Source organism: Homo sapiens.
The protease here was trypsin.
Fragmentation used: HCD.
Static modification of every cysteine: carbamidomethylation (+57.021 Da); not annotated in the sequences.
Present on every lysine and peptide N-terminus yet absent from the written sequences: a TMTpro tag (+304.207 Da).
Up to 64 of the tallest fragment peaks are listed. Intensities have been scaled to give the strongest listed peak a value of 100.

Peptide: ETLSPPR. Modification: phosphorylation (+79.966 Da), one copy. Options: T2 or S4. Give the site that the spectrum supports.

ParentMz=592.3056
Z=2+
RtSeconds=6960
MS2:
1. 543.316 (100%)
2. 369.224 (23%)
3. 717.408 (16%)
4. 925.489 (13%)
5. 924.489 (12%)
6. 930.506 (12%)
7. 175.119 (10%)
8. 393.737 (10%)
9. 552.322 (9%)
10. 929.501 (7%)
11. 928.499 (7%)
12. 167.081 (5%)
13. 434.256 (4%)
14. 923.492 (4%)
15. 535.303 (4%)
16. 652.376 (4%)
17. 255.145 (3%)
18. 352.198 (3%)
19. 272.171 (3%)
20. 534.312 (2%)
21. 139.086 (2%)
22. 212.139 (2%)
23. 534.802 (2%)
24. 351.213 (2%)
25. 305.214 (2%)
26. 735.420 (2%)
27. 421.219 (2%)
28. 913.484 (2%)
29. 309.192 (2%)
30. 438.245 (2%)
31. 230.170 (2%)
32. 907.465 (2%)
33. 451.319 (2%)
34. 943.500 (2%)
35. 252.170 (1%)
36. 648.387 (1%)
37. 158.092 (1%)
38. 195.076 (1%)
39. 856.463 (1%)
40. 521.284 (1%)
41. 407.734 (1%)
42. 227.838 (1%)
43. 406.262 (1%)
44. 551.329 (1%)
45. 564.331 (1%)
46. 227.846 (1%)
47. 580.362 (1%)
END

S4 carries the modification: ETLS(ph)PPR. b2 at 535.303 and b3 at 648.387 can be explained by S4 but not by T2.

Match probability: 0.99
Assignments:
m/z 158.092: y1-NH3
m/z 175.119: y1
m/z 255.145: y2-NH3
m/z 272.171: y2
m/z 305.214: intact tag
m/z 351.213: y3-H2O
m/z 352.198: y3-NH3
m/z 369.224: y3
m/z 406.262: a1
m/z 434.256: b1
m/z 438.245: y4-H3PO4
m/z 535.303: b2
m/z 543.316: parent-H3PO4^2
m/z 551.329: y5-H3PO4
m/z 648.387: b3
m/z 652.376: y6-H3PO4
m/z 717.408: b4-H3PO4